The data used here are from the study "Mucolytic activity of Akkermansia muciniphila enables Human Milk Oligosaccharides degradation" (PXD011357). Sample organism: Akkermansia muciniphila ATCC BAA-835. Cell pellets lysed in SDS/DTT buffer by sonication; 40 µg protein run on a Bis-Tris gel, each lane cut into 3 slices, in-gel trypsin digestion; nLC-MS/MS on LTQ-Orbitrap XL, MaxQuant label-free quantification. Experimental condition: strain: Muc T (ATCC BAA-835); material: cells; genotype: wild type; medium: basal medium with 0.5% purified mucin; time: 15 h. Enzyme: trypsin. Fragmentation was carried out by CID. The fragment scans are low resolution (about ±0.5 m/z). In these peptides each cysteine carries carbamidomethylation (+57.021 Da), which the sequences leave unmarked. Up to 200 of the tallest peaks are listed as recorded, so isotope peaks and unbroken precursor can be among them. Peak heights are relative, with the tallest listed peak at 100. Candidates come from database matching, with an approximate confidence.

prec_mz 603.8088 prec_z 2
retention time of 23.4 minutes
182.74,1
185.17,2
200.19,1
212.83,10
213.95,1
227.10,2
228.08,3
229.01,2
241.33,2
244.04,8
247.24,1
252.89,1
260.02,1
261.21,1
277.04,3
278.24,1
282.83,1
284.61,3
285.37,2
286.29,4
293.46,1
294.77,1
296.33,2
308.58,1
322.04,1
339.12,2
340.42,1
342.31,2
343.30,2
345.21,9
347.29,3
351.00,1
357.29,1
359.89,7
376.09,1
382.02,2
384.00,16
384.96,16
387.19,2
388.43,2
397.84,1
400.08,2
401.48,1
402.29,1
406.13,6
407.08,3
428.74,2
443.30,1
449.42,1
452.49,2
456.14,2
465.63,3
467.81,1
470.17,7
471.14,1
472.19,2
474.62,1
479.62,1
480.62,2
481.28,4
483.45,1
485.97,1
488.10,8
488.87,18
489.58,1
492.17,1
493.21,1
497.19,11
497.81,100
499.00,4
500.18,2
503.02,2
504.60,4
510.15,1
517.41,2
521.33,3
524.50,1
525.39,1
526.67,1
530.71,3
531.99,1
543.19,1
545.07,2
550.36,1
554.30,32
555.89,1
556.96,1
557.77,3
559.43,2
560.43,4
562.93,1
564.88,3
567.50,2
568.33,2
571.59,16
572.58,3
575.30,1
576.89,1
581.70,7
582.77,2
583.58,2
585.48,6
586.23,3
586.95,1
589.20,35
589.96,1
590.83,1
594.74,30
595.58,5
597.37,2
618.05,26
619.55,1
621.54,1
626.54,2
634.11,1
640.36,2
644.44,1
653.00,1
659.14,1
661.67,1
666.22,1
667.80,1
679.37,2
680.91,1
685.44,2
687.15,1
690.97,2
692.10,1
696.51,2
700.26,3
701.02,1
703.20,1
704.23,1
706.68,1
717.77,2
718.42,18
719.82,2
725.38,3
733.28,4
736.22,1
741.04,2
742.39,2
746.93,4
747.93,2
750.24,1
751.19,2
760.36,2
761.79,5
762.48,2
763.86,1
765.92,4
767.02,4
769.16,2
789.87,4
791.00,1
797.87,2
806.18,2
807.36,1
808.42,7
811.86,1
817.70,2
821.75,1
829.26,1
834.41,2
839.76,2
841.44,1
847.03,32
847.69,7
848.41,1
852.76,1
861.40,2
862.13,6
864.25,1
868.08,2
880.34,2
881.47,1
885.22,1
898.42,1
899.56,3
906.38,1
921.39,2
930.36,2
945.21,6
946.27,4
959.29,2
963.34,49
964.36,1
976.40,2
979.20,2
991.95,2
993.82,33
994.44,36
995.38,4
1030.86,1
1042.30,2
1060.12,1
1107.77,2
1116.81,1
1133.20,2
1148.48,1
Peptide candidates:
- VLM[Oxidation]EEPFTPK (99%)
Mods: oxidation on M3 | Elemental formula: C55H87N11O17S | Monoisotopic mass: 1205.6002 Da | Error: +2.3 ppm | Source protein: Elongation factor G (fusA, B2UMU2) | Residues: 252-261 | Neutral mass: 1205.603 Da
Peaks accounted for: y2 at 244.04, y3 at 345.21, y5 at 589.20, y6 at 718.42, y7 at 847.03, y8 at 994.44, y8^2+ at 497.81, y9^2+ at 554.30, b2 at 212.83, b5 at 618.05, b8 at 963.34, y6-H2O at 700.26, b9-H2O at 1042.30, a2 at 185.17, b4 or y8-H2O^2+ at 488.87, p-H2O^2+ at 594.74, b8 M+1 at 964.36, y8 M+1 at 995.38